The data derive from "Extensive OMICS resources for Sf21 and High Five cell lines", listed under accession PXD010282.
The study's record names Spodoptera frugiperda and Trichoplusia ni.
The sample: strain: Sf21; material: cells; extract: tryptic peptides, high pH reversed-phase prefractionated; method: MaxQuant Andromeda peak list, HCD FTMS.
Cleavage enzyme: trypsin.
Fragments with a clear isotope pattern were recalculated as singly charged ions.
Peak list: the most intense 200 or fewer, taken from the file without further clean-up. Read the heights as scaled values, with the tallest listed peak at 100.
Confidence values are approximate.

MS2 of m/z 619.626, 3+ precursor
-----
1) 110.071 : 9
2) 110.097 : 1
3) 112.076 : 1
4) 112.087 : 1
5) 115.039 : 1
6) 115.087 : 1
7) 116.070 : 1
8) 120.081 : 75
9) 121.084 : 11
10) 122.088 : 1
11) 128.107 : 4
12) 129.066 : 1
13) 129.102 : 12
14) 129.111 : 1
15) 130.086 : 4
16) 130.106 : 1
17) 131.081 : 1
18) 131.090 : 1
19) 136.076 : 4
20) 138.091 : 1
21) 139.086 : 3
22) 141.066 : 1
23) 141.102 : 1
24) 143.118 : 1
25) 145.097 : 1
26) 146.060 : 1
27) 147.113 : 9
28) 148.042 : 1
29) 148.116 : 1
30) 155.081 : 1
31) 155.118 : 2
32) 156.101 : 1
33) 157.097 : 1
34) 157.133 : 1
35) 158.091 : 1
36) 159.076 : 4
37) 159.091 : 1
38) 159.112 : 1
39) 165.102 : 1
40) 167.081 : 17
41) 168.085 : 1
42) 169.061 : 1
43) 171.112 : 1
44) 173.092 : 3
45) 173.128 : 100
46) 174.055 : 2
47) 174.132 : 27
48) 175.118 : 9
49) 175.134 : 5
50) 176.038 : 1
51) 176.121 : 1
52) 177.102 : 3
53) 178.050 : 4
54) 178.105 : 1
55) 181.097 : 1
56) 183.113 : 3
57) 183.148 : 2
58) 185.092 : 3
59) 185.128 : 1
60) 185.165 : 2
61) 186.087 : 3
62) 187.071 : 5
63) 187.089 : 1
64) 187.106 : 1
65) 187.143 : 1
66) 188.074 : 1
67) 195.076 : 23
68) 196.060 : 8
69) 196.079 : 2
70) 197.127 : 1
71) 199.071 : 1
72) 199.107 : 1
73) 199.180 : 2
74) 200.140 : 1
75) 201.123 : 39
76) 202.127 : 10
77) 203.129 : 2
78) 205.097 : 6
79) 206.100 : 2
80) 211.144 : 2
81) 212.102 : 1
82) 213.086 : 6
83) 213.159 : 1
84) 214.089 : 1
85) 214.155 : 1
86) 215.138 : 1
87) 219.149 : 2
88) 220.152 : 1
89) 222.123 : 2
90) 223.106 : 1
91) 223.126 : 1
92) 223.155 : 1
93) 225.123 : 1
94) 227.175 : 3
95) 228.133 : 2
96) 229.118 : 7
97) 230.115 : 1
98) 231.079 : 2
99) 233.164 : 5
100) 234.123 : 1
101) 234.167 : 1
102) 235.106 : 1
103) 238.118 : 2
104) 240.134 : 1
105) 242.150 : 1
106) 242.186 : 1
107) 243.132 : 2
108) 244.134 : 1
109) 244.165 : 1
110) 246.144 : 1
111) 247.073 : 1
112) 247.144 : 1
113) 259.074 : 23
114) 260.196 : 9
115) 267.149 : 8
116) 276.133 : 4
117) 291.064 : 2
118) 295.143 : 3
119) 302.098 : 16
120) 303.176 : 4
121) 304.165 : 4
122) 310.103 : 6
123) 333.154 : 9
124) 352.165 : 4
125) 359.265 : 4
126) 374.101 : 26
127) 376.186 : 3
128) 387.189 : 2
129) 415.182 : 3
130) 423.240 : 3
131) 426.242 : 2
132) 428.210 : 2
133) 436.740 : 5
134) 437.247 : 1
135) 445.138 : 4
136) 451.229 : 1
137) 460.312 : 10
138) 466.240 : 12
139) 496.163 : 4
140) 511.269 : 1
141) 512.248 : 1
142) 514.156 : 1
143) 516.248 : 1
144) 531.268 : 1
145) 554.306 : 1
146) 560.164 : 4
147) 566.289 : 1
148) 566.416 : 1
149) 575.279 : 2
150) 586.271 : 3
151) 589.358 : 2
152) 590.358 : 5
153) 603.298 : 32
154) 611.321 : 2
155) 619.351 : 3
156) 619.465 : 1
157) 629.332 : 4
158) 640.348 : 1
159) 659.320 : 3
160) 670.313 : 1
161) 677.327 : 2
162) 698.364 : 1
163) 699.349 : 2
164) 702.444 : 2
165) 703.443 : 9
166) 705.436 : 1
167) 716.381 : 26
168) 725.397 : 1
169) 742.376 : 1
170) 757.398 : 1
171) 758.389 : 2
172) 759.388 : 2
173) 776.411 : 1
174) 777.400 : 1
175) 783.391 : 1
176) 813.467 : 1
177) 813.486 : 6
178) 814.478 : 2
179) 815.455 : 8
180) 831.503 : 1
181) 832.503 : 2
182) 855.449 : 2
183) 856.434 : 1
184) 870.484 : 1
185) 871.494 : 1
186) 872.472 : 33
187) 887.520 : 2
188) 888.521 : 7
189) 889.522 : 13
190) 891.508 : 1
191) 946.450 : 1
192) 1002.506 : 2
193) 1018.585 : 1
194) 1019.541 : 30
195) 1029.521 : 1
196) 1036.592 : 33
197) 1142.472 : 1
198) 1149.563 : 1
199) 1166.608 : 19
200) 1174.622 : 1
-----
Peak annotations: 175.118 is y1 +R, 303.176 is y2 +Q, 466.240 is y3 +Y, 603.298 is y4 +H, 716.381 is y5 +I, 815.455 is y6 +V, 872.472 is y7 +G, 436.740 is y7++, 1019.541 is y8 +F, 1166.608 is y9 +F, 640.348 is y10++ +I, 158.091 is y1-NH3, 586.271 is y4-NH3, 699.349 is y5-NH3, 855.449 is y7-NH3, 1002.506 is y8-NH3, 213.086 is b2-CH4SO, 259.074 is b2-H2O, 374.101 is b3-H2O, 445.138 is b4-H2O, 560.164 is b5-H2O, 302.098 is internal DAD, 304.165 is internal FGV, 352.165 is internal FFG, 376.186 is internal DIF, 415.182 is internal DADI, 110.071 is immonium H, 112.087 is immonium R-NH3, 120.081 is immonium F, 136.076 is immonium Y, 121.084 is immonium F M+1, 122.088 is immonium F M+2, 176.121 is y1 M+1, 214.089 is b2-CH4SO M+1
Ranked matches:
- EM[+15.9949]DADIFFGVIHYQR - very high
Molecular formula: C84H121N21O25S; Explained intensity: 39%; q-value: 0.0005; Residues the ladder does not order: E1-D5